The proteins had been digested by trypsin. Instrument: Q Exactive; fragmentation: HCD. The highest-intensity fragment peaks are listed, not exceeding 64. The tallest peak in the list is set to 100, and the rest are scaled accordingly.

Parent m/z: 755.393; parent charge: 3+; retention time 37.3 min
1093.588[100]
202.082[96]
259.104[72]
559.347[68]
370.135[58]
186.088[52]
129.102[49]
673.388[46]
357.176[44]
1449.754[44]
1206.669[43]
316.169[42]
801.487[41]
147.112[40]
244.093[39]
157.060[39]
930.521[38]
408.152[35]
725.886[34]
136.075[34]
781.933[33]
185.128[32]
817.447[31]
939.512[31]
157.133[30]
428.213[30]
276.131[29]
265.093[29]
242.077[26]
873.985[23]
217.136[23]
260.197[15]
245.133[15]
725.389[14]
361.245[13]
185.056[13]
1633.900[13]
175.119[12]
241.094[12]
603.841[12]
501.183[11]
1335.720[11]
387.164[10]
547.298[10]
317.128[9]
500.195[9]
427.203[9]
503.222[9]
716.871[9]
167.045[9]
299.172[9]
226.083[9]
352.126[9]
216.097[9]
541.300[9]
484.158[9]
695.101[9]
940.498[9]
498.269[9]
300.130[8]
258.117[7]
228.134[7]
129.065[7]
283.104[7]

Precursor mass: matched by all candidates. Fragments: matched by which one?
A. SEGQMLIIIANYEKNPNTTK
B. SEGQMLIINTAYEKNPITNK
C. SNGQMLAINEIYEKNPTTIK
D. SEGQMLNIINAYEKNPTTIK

SNGQMLAINEIYEKNPTTIK, option C. Matched b and y ions: 1 for A, 1 for B, 22 for C and 9 for D.

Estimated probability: 99%
Assigned peaks:
147.112  y1
260.197  y2
361.245  y3
559.347  y5
673.388  y6
801.487  y7
930.521  y8
1093.588  y9
547.298  y9(2+)
1206.669  y10
603.841  y10(2+)
1335.720  y11
1449.754  y12
725.389  y12(2+)
781.933  y13(2+)
1633.900  y14
817.447  y14(2+)
873.985  y15(2+)
939.512  y16(2+)
202.082  b2
259.104  b3
387.164  b4
129.102  y1-18
716.871  y12-17(2+)
185.056  b2-17
241.094  b3-18
242.077  b3-17
370.135  b4-17
500.195  b5-18
501.183  b5-17
157.133  int. LA-28
185.128  int. LA
186.088  int. GQ
216.097  int. NE-28
217.136  int. ML-28
226.083  int. NE-18
228.134  int. IN
244.093  int. NE
245.133  int. ML
299.172  int. AIN
300.130  int. NGQ
316.169  int. MLA
317.128  int. GQM
357.176  int. INE
428.213  int. AINE
136.075  imm(Y)